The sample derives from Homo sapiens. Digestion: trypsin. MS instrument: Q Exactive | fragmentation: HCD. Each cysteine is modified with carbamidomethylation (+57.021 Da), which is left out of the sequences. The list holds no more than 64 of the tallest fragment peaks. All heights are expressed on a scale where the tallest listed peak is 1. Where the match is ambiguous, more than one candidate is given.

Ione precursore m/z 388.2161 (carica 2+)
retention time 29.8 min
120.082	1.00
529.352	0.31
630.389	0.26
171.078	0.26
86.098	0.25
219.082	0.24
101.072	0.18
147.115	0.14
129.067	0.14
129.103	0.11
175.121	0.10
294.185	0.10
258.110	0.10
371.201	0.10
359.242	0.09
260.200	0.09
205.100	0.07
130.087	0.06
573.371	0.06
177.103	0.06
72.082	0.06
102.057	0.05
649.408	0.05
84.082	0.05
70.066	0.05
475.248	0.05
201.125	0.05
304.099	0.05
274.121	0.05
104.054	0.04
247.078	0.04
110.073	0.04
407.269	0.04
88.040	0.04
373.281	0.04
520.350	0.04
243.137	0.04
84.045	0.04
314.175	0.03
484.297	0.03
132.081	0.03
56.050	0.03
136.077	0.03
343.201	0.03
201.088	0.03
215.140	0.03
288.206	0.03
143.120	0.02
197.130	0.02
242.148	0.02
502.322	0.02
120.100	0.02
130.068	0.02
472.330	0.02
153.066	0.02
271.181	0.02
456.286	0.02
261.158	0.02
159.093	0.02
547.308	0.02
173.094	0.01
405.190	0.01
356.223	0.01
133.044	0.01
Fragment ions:
y1 175.121
y2 288.206
y3 359.242
y4 472.330
y5 529.352
b2 247.078
b3 304.099
y2-NH3 271.181
a1 88.040
a2 219.082
immonium L/I 86.098
immonium M 104.054
Assignment: DMGIAIR
Conf.: very likely, 95%
Other contenders: none in contention
Molecular formula: C32H58N10O10S
Theoretical neutral mass: 774.4058 Da
Explained intensity: 24%
Backbone bonds with an ion: 5 of 6
Protein match: RNA-splicing ligase RtcB homolog (RTCB, Q9Y3I0)
Location: 454-460
Taxon: Homo sapiens
Termini: one end was not made by the enzyme